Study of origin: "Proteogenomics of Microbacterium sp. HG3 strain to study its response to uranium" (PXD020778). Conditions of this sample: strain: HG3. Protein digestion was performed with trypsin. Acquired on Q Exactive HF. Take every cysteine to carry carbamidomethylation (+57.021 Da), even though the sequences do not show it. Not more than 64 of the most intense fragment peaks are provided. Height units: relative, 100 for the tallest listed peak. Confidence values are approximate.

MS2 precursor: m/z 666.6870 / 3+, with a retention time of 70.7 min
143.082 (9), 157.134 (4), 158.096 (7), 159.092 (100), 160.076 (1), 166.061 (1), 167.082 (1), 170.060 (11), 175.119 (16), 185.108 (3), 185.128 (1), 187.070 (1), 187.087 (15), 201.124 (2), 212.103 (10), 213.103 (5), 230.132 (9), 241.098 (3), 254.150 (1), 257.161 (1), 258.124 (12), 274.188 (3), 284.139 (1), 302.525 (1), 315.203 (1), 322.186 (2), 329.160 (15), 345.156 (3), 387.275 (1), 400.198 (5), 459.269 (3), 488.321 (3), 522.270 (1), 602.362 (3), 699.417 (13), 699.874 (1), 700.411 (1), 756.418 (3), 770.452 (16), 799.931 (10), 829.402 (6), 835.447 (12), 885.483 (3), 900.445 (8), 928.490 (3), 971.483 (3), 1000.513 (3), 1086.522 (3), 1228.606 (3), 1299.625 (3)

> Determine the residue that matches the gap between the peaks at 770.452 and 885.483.
The gap comes to 115.031. The residue that fits is aspartate (D), residue mass 115.027.

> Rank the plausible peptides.
AAWASLIERDDAPNTIVR (prob. 99%)

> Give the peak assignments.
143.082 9 b2
157.134 4 unknown
158.096 7 unknown
159.092 100 imm. W
160.076 1 unknown
166.061 1 unknown
167.082 1 unknown
170.060 11 unknown
175.119 16 y1
185.108 3 unknown
185.128 1 unknown
187.070 1 DA internal
187.087 15 unknown
201.124 2 SL internal
212.103 10 PN internal
213.103 5 unknown
230.132 9 AW-28 internal
241.098 3 unknown
254.150 1 unknown
257.161 1 y2-17
258.124 12 AW internal
274.188 3 y2
284.139 1 unknown
302.525 1 unknown
315.203 1 unknown
322.186 2 unknown
329.160 15 b3
345.156 3 WAS internal
387.275 1 y3
400.198 5 b4
459.269 3 unknown
488.321 3 y4
522.270 1 unknown
602.362 3 y5
699.417 13 y6
699.874 1 y12^2
700.411 1 unknown
756.418 3 y13^2
770.452 16 y7
799.931 10 y14^2
829.402 6 unknown
835.447 12 y15^2
885.483 3 y8
900.445 8 unknown
928.490 3 y16^2
971.483 3 unknown
1000.513 3 y9
1086.522 3 unknown
1228.606 3 b11
1299.625 3 b12

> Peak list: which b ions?
b2, b3, b4, b11 and b12.

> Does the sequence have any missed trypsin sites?
1 (after R9).

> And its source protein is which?
Aminopeptidase N (MLI01_08370, A0A4Y4B5H3, Microbacterium maritypicum), residues 736 to 753; the same sequence is also encoded elsewhere (other genes: 1).